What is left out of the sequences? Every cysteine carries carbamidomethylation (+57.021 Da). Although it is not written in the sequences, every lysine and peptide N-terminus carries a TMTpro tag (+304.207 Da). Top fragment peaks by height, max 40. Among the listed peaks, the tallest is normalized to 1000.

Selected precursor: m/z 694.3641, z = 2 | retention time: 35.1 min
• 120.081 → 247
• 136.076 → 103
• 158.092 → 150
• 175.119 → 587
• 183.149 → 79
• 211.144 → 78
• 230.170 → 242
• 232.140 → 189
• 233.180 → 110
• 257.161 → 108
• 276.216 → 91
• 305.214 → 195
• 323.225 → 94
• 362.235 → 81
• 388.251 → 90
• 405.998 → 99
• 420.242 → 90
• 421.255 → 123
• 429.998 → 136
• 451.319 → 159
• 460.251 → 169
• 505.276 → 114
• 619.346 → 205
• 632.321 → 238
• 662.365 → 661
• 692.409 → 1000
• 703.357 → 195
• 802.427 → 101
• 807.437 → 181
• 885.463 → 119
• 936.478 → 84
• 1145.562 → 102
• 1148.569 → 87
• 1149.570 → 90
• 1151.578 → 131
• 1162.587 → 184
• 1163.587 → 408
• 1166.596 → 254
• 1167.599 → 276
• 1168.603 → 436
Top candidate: M[+15.9949]EDAVTFVR - confident
Molecular formula: C54[13C]7H99N13[15N]2O19S
Theoretical neutral mass: 1386.7138 Da
From protein: FAST kinase domain-containing protein 2, mitochondrial (Fastkd2, Q5M7V7)
Organism: Rattus norvegicus
Precursor neutral mass: 1386.714 Da
Residues the ladder does not order: A4-T6, F7-V8
Fragment annotation:
120.081	imm. F
158.092	y1-NH3+
175.119	y1+
257.161	y2-NH3+
305.214	whole tag
421.255	y3+
505.276	y4-NH3+
632.321	b3-CH4SO+
662.365	prec-CH4SO++
692.409	y6+
703.357	b4-CH4SO+
802.427	b5-CH4SO+
807.437	y7+
936.478	y8+

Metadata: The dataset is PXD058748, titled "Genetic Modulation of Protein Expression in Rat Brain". The specimen is from Rattus norvegicus. Sample conditions: material: whole brain. Peptides were produced with trypsin as the protease. Fragmentation: HCD; instrument: Orbitrap Fusion.